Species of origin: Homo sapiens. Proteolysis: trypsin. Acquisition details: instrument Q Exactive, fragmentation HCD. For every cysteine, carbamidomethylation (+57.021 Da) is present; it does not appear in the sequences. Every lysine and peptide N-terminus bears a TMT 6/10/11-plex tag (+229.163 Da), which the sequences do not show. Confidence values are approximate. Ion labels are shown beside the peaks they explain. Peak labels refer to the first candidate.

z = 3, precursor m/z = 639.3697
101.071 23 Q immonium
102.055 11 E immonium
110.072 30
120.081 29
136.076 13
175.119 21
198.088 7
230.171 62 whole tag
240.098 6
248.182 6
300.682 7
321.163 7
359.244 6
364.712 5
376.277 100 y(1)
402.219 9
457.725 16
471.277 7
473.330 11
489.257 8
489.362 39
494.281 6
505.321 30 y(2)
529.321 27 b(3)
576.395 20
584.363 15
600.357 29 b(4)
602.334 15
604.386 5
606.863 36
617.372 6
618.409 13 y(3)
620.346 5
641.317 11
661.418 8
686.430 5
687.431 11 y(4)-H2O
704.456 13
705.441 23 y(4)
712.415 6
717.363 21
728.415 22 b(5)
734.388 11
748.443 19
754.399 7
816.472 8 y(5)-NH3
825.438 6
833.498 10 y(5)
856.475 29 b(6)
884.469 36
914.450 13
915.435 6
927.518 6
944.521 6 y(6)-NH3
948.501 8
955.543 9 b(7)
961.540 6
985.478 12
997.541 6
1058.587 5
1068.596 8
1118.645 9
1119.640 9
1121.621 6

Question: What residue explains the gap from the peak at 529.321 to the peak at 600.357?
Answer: Observed difference: 71.036. Matching residue: alanine (A). Residue mass: 71.037.

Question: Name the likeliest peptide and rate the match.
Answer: EGLAQQVQQSLEK - 0.99